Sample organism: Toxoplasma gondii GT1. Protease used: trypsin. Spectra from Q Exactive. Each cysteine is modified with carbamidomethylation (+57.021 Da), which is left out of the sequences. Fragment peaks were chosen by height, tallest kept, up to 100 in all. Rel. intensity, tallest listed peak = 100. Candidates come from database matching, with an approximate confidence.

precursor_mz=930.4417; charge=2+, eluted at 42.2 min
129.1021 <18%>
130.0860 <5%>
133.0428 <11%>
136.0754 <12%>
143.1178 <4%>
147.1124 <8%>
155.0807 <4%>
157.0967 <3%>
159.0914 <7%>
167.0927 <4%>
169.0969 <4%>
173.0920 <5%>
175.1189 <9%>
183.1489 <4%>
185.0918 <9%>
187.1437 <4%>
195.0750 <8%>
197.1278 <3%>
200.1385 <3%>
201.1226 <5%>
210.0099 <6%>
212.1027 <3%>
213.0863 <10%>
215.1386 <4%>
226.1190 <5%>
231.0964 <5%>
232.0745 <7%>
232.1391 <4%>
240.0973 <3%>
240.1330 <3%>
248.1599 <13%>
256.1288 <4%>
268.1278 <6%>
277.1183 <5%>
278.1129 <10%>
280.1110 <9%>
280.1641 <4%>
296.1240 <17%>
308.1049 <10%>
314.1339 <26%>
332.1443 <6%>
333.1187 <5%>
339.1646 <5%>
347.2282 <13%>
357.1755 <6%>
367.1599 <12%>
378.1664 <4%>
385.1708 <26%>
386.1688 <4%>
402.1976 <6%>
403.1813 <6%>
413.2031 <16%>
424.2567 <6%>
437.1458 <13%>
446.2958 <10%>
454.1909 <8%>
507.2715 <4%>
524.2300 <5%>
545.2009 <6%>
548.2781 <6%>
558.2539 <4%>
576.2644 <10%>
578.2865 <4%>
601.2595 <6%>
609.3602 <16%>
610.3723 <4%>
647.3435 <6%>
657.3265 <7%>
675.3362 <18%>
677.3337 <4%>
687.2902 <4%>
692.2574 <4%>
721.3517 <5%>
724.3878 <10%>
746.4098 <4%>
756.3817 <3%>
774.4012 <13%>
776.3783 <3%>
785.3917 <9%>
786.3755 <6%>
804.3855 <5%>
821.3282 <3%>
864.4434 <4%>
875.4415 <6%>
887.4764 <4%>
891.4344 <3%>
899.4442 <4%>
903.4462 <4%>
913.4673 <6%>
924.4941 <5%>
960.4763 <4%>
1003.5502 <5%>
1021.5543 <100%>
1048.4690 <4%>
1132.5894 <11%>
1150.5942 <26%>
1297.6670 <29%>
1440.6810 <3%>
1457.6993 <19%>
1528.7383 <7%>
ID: ETTACFEPSLDYVVTK 99%
Chemical formula: C82H126N18O29S | Calculated mass: 1858.8659 Da | Precursor error: +1.6 ppm | Explained intensity: 62% | Bonds covered: 13 of 15 | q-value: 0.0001 | Protein: Carbamoylphosphate synthetase (TGGT1_215260, S7UPU1)
Labelled peaks: y1 +K at 147.11, y2 +T at 248.16, y3 +V at 347.23, y4 +V at 446.30, y5 +Y at 609.36, y6 +D at 724.39, y8 +SL at 924.49, y9 +P at 1021.55, y10 +E at 1150.59, y11 +F at 1297.67, y12 +C at 1457.70, y13 +A at 1528.74, b2 +ET at 231.10, b3 +T at 332.14, b4 +A at 403.18, y1-H2O at 129.10, y1-NH3 at 130.09, y9-H2O at 1003.55, y10-H2O at 1132.59, y12-NH3 at 1440.68, b2-H2O at 213.09, b3-H2O at 314.13, b4-H2O at 385.17, b5-H2O at 545.20, int TA-H2O at 155.08, int PS-CO at 157.10, int TA at 173.09, int PS at 185.09, int SL at 201.12, int AC at 232.07, int FE at 277.12, int CF-CO at 280.11, int CF at 308.10, int DYV at 378.17, int PSLD at 413.20, int CFE at 437.15, int PSLDY at 576.26, int PSLDYV at 675.34, Imm-C(cam) at 133.04, Imm-Y at 136.08